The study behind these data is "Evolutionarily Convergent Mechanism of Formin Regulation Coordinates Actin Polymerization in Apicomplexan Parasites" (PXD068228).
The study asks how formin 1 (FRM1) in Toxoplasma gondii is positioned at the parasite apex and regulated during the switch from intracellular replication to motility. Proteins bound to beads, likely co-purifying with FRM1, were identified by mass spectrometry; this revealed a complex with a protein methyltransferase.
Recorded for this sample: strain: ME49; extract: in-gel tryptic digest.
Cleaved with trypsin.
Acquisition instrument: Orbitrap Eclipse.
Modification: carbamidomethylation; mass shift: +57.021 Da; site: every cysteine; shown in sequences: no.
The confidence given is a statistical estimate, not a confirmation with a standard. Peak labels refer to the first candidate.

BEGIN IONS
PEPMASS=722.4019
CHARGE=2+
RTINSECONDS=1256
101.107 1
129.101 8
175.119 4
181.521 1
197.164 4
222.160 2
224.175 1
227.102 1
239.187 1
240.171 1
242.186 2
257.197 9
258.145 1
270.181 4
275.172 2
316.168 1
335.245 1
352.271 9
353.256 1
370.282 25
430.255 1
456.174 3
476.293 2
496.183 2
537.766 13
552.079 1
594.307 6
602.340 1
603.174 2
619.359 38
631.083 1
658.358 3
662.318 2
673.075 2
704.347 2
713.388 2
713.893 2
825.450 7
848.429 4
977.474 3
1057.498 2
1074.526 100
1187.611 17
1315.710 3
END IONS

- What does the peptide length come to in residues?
  It contains 12 residues.

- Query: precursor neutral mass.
  A neutral mass of 1442.789 Da follows from (m/z − 1.00728) × 2.

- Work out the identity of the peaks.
  101.107: a1
175.119: y1
227.102: int(PE)
239.187: b2-18
240.171: b2-17
242.186: int(KI)
257.197: b2
352.271: b3-18
353.256: b3-17
370.282: b3
456.174: int(PEND)
537.766: y9^2
594.307: y10^2
619.359: y5
658.358: y11^2
713.893: parent-17^2
825.450: b7
848.429: y7
977.474: y8
1057.498: y9-17
1074.526: y9
1187.611: y10
1315.710: y11

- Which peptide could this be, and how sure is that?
  - KKIPENDPYALR [secure]

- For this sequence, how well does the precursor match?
  The expected m/z is 722.4014, making the error +0.8 ppm.

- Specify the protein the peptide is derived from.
  Rhoptry neck protein 2 (RON2, B6KV60), residues 692 to 703.

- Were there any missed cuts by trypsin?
  n = 2; after K1 and K2.